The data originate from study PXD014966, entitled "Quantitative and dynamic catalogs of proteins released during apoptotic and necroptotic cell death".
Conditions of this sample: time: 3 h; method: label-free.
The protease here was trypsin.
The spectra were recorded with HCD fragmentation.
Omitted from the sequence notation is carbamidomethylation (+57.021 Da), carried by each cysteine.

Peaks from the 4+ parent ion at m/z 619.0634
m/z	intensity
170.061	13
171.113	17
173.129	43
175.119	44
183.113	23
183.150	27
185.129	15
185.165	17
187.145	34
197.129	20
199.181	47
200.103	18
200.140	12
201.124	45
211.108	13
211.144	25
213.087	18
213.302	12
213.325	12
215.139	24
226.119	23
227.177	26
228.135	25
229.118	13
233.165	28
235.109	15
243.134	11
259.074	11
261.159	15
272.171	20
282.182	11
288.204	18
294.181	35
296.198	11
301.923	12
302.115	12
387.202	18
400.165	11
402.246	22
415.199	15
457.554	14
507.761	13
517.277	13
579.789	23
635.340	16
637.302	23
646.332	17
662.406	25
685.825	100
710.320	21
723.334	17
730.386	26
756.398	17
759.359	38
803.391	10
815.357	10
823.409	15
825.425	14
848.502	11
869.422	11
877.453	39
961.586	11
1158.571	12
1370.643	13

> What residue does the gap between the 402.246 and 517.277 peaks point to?
It works out to 115.031, which fits aspartate (D) (residue mass 115.027).

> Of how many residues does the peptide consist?
Residues: 22.

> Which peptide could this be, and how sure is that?
LIAQACVSIFPDSGHFNVDNIR
P(correct): 0.99
Competing matches: n/a

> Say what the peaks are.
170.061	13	unknown
171.113	17	unknown
173.129	43	unknown
175.119	44	y1
183.113	23	unknown
183.150	27	unknown
185.129	15	unknown
185.165	17	unknown
187.145	34	unknown
197.129	20	unknown
199.181	47	a2
200.103	18	unknown
200.140	12	unknown
201.124	45	unknown
211.108	13	unknown
211.144	25	unknown
213.087	18	unknown
213.302	12	unknown
213.325	12	unknown
215.139	24	unknown
226.119	23	unknown
227.177	26	b2
228.135	25	unknown
229.118	13	unknown
233.165	28	unknown
235.109	15	unknown
243.134	11	unknown
259.074	11	unknown
261.159	15	unknown
272.171	20	unknown
282.182	11	unknown
288.204	18	y2
294.181	35	unknown
296.198	11	unknown
301.923	12	unknown
302.115	12	unknown
387.202	18	unknown
400.165	11	unknown
402.246	22	y3
415.199	15	unknown
457.554	14	y12+++
507.761	13	y8++
517.277	13	y4
579.789	23	y10++
635.340	16	unknown
637.302	23	y11++
646.332	17	unknown
662.406	25	unknown
685.825	100	y12++
710.320	21	unknown
723.334	17	unknown
730.386	26	y6
756.398	17	b7
759.359	38	y13++
803.391	10	unknown
815.357	10	unknown
823.409	15	unknown
825.425	14	b8-H2O
848.502	11	unknown
869.422	11	unknown
877.453	39	y7
961.586	11	unknown
1158.571	12	y10
1370.643	13	y12

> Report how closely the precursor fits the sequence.
Since the calculated m/z is 619.0628, the error works out to +1.0 ppm.

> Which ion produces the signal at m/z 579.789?
That's y10++ at m/z 579.789, in other words the last 10 residues (SGHFNVDNIR), charge 2+.

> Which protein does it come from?
T-complex protein 1 subunit theta (CCT8, P50990), residues 182 to 203.

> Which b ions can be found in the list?
b2 and b7.